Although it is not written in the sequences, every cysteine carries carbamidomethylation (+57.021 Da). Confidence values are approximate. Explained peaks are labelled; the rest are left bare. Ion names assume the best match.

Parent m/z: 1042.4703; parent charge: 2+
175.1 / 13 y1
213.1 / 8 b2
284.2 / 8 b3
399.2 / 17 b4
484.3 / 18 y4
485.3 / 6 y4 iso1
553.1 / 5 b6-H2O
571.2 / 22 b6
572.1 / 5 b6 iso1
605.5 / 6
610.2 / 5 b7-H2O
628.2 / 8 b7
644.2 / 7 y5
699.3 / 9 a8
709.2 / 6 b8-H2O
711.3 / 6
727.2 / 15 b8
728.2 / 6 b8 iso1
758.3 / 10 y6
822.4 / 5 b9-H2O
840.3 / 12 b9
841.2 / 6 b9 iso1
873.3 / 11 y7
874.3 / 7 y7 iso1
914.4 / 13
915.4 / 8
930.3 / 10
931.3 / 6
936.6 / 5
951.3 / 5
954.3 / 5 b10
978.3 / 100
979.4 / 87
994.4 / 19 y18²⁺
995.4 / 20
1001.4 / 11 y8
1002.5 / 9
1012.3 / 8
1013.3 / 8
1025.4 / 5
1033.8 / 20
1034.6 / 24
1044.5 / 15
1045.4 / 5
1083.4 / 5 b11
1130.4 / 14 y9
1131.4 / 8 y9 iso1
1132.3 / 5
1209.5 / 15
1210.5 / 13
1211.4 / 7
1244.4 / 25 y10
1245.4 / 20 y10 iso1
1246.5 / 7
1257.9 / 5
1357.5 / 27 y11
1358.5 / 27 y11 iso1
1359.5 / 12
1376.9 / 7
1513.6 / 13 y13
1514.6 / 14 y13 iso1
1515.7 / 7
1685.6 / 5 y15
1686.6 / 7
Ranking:
#1 PDADGDGVLNEQDNCPLVR (confidence 99%)
Modifications: only the fixed ones | Bond coverage: 15 of 18 | Source protein: Cartilage oligomeric matrix protein (COMP, A0A8D2BJ94) | Residues the ladder does not order: G5-D6, P16-V18

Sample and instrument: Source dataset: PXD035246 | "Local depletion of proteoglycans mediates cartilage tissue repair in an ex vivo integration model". This sample is of Sus scrofa domesticus origin. The sample: material: articular cartilage explant; medium: SILAC DMEM with 10% dialyzed FBS, heavy arginine and lysine. Proteolysis: trypsin. How were the spectra acquired? On Orbitrap Fusion Lumos, using HCD. Fragments were measured at unit resolution, so match them within 0.5 m/z.